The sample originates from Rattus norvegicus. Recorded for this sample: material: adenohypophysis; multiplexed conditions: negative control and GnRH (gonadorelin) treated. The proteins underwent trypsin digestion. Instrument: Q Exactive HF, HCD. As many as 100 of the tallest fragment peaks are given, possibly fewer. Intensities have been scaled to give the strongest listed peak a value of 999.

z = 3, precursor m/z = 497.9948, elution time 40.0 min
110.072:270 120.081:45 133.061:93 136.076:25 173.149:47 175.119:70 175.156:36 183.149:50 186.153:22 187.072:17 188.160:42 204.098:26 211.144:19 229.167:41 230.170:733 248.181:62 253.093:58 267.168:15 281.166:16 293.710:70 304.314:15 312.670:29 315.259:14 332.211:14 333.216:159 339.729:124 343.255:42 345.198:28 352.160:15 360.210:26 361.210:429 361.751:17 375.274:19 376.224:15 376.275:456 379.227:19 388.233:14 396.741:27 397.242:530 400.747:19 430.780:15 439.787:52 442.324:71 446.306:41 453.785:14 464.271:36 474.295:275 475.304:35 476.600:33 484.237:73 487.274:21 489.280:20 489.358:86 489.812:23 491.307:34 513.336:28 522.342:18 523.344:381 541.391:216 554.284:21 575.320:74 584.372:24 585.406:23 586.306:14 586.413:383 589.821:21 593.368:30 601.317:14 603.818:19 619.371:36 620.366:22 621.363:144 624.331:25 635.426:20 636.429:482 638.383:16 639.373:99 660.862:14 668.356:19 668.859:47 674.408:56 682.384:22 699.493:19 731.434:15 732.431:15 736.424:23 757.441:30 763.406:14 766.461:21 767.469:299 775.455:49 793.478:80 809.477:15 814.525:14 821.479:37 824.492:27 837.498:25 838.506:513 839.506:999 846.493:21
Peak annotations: 110.072 = immonium H; 230.170 = tag ion; 293.710 = y3 2+; 315.259 = a1; 339.729 = b4 2+; 343.255 = b1; 352.160 = internal VHD; 376.275 = y1; 388.233 = b5-H2O 2+; 397.242 = b5 2+; 442.324 = b2; 453.785 = b6 2+; 489.358 = y2; 541.391 = b3; 586.413 = y3; 699.493 = y4; 793.478 = b5; 814.525 = y5
Peptide call: [TMT6plex]-IVVHDIPIK[TMT6plex] (prob. 0.99)
PTMs: a TMT 6/10/11-plex tag on the N-terminus and a TMT 6/10/11-plex tag on K9; Elemental formula: C65[13C]8H124N14[15N]2O16; Theoretical neutral mass: 1490.9590 Da; Matched intensity: 35%; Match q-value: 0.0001; Species: Rattus norvegicus; Observed mass: 1490.963 Da; Order not shown by the fragments: none